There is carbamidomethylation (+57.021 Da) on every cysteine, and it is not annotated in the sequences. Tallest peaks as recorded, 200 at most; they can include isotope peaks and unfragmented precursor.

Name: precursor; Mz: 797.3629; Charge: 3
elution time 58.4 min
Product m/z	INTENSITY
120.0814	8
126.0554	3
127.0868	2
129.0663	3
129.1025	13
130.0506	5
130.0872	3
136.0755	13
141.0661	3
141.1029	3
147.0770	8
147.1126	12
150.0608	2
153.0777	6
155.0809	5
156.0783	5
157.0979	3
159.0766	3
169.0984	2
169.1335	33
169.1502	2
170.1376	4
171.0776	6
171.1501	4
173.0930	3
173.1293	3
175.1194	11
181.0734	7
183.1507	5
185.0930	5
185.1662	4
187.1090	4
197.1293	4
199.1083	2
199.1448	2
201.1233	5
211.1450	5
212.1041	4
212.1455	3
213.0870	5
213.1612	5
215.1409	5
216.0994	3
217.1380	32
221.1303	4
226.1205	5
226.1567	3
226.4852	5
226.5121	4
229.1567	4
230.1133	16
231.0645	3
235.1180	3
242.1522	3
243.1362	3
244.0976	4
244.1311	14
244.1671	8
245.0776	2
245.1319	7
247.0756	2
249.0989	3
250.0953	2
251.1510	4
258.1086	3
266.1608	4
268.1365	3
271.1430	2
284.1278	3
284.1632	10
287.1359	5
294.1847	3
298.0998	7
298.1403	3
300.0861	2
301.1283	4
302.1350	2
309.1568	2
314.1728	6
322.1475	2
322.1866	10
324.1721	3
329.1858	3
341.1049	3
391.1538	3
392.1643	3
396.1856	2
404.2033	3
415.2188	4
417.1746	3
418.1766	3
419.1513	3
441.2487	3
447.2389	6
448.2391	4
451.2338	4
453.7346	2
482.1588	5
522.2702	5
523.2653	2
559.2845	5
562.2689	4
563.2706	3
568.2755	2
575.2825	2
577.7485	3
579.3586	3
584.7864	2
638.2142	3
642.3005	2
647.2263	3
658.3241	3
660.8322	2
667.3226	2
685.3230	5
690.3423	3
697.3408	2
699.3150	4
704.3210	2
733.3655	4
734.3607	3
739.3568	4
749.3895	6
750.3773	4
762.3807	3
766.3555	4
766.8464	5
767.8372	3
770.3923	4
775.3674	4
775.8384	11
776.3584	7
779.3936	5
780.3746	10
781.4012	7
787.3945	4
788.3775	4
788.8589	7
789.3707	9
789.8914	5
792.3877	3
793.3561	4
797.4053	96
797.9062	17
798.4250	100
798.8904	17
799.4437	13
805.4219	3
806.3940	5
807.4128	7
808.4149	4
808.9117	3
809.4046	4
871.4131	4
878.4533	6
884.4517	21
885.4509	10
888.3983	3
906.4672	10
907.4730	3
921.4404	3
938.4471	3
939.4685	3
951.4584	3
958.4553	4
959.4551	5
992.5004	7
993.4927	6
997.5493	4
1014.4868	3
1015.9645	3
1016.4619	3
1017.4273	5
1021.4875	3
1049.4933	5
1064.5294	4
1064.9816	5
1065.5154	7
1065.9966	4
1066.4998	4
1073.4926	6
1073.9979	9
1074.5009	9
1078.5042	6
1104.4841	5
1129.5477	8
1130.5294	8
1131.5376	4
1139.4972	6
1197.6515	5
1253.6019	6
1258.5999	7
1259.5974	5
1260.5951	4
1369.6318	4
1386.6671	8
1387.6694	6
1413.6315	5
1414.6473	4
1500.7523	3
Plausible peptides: {"IMDDSSNQIQEHNENLAEFR": 0.99}
Formula: C98H152N30O38S
Calculated monoisotopic mass: 2389.0605 Da
Mass error: +2.7 ppm
Explained intensity: 17%
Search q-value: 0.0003
Protein match: Structural maintenance of chromosomes protein (SMC1, A0ABP0AYS4)
Position in protein: 281-300
Peak annotations:
y1	175.12
y2	322.19
y3	451.23
y3^2	226.12
y4	522.27
y6	749.39
y7	878.45
y8	992.50
y9	1129.55
y10	1258.60
y11	1386.67
y12^2	750.38
y14^2	871.41
y16^2	958.46
y17^2	1015.96
y18^2	1073.49
y11-NH3	1369.63
y11-NH3^2	685.32
y18-NH3^2	1064.98
a2	217.14
int LAE	314.17
int SSNQ	417.17
immonium F	120.08
y17^2 iso1	1016.46
y18^2 iso1	1074.00
y18^2 iso2	1074.50
y10 iso1	1259.60
y10 iso2	1260.60
y11 iso1	1387.67

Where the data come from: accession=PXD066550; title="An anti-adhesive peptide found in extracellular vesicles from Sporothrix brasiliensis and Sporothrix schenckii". Origin (species): Sporothrix sp. The peptides come from proteins digested with trypsin. Note that the data were acquired on Orbitrap Exploris 480 with HCD fragmentation.